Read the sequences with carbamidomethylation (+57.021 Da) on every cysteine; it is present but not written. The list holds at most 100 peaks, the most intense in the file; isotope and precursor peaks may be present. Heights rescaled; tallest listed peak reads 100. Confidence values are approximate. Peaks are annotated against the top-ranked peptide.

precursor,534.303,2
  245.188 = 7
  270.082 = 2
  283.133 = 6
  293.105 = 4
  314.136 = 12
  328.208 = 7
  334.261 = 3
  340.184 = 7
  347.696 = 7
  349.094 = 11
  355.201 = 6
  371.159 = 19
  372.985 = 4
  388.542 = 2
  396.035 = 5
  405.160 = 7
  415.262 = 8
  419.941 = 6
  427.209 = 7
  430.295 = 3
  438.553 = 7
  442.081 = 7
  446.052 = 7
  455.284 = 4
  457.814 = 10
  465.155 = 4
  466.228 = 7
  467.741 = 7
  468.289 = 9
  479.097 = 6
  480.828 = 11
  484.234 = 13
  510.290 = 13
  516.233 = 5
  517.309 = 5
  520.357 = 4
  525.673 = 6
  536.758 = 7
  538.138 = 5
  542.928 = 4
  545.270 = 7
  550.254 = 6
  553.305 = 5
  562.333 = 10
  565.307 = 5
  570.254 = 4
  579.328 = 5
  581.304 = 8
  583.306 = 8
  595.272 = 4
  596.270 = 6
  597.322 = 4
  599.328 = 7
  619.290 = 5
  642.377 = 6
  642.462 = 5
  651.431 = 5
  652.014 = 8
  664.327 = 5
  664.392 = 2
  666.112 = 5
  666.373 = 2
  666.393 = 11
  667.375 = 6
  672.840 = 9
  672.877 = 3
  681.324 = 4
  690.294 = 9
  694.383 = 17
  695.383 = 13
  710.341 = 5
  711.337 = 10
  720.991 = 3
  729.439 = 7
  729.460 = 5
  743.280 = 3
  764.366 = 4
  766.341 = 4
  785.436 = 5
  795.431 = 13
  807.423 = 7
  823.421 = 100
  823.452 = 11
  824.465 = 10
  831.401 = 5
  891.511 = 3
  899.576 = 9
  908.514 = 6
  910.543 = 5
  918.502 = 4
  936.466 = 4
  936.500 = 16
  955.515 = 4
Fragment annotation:
245.19	y2
340.18	b3
484.23	b5
581.30	b6
694.38	b7
823.42	b8
936.50	b9
466.23	b5-H2O
918.50	b9-H2O
795.43	a8
908.51	a9
314.14	int. PES
355.20	int. SGPL
371.16	int. PESG
695.38	b7 M+1
Putative peptide: LPESGPLEII (prob. 98%)
Cleavages seen: 6 of 9
Protein match: Saccharopine dehydrogenase NADP binding domain-containing protein (BruAb2_1086, Q576H5)
Residues: 342-351
Precursor neutral mass: 1066.591 Da

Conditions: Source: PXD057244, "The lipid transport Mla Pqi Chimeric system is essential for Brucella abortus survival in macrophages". The sample material stems from Brucella abortus. Cells lysed with DDM buffer and sonicated; avidin blocking; MpcA-StrepTag affinity purification on MagStrep XT beads; FASP tryptic digestion; LC-MS/MS on a timsTOF Pro. Conditions of this sample: material: cell lysate; extract: Strep-tag affinity pull-down of MpcA (MagStrep XT beads). The protein sample was treated with trypsin for digestion. Spectrometer: timsTOF Pro.